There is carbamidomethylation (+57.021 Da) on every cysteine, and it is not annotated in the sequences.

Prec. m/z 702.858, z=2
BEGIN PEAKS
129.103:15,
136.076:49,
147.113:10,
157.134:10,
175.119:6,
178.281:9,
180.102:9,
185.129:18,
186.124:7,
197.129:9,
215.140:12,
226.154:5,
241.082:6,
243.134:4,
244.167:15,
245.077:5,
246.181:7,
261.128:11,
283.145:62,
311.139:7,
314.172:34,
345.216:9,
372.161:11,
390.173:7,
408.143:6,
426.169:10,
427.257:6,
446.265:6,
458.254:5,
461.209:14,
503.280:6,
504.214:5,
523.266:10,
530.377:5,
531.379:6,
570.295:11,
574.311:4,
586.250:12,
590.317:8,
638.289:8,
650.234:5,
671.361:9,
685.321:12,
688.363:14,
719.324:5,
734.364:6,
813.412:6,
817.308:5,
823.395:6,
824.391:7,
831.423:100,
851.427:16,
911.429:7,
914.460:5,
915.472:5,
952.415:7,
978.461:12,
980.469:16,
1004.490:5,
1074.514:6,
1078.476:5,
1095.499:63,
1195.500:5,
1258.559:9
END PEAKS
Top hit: IAELM[Oxidation]PGSSGAEVK (confidence 99%)
Modifications: oxidation on M5
Share of listed intensity explained: 36%
Cleavages seen: 10 of 13
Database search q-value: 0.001
Matched peaks:
BEGIN PEAKS
129.103:15 "y1-H2O",
136.076:49 "none",
147.113:10 "y1",
157.134:10 "a2",
175.119:6 "none",
178.281:9 "none",
180.102:9 "none",
185.129:18 "b2",
186.124:7 "none",
197.129:9 "none",
215.140:12 "none",
226.154:5 "none",
241.082:6 "none",
243.134:4 "none",
244.167:15 "none",
245.077:5 "none",
246.181:7 "y2",
261.128:11 "none",
283.145:62 "none",
311.139:7 "none",
314.172:34 "b3",
345.216:9 "none",
372.161:11 "int ELM[Oxidation]-H2O",
390.173:7 "int ELM[Oxidation]",
408.143:6 "none",
426.169:10 "none",
427.257:6 "b4",
446.265:6 "y4",
458.254:5 "none",
461.209:14 "int AELM[Oxidation]",
503.280:6 "y5",
504.214:5 "none",
523.266:10 "none",
530.377:5 "none",
531.379:6 "none",
570.295:11 "none",
574.311:4 "none",
586.250:12 "none",
590.317:8 "y6",
638.289:8 "none",
650.234:5 "none",
671.361:9 "none",
685.321:12 "none",
688.363:14 "none",
719.324:5 "none",
734.364:6 "y8",
813.412:6 "y9-H2O",
817.308:5 "none",
823.395:6 "none",
824.391:7 "none",
831.423:100 "y9",
851.427:16 "none",
911.429:7 "none",
914.460:5 "y10-CH4SO",
915.472:5 "y10-CH4SO iso1",
952.415:7 "none",
978.461:12 "y10",
980.469:16 "none",
1004.490:5 "none",
1074.514:6 "y11-NH3",
1078.476:5 "none",
1095.499:63 "none",
1195.500:5 "none",
1258.559:9 "none"
END PEAKS

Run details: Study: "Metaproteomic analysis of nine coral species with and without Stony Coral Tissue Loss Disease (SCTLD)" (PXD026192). Sample conditions: organism: Diploria labyrinthiformis; material: coral nubbin (tissue with skeleton). For digestion, trypsin was used. The instrument used was Orbitrap Fusion Lumos.